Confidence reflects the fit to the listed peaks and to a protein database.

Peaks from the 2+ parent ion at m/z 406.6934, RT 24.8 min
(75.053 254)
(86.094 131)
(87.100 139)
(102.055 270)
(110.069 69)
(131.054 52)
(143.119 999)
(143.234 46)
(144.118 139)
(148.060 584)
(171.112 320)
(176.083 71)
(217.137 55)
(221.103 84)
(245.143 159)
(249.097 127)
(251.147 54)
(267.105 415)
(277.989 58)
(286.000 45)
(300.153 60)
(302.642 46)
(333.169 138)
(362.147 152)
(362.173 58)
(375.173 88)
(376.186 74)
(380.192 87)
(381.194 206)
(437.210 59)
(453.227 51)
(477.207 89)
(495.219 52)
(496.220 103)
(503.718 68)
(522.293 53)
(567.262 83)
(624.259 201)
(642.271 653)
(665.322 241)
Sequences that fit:
  GIEHLDE | 0.75
  GLEHLDE | 0.15
Assigned peaks (top candidate):
143.119,a2
642.271,y5
148.060,y1
267.105,internal-EH
171.112,b2
102.055,imm E
665.322,b6
624.259,y5-H2O
333.169,b6++
86.094,imm L/I
249.097,internal-EH-H2O
380.192,internal-IEH
110.069,imm H
300.153,b3
437.210,b4
251.147,internal-HL
495.219,y4-H2O

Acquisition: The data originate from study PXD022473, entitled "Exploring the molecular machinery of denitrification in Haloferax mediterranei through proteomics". The material is from Haloferax mediterranei ATCC 33500. Experimental condition: strain: R-4 (ATCC 33500); material: membrane fraction (detergent micelles); genotype: wild type; treatment: anaerobic with 50 mM nitrate (denitrifying); time: 6 days anaerobic incubation; medium: 20% salt water with 0.5% yeast extract; extract: Triton X-100 solubilised membrane proteins; method: reversed-phase peptide LC, positive ESI QTOF, Auto MS/MS. The protease used was trypsin. How were the ions fragmented? By CID.